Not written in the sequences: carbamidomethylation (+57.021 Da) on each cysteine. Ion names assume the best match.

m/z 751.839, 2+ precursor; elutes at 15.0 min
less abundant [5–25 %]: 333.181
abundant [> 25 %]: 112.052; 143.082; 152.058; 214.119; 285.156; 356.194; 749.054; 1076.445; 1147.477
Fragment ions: y3+ (333.18), y11+ (1076.45), b2+ (143.08), b3+ (214.12), b4+ (285.16), b5+ (356.19)
Interpretation: AAAAAAGENGDAEAGEK
Confidence: 90%
Modified residues: none | Elemental formula: C59H95N19O27 | Bond coverage: 6 of 16 | Source protein: Nop domain-containing protein (PANT1444_LOCUS20872, A0A7S0NG10) | Organism: Phaeocystis antarctica | Neutral mass: 1501.663 Da

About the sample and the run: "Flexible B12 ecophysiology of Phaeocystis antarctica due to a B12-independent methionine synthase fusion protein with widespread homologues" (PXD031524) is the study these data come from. The sample derives from Phaeocystis antarctica. Enzymatic digestion was performed using trypsin. Instrument | Q Exactive.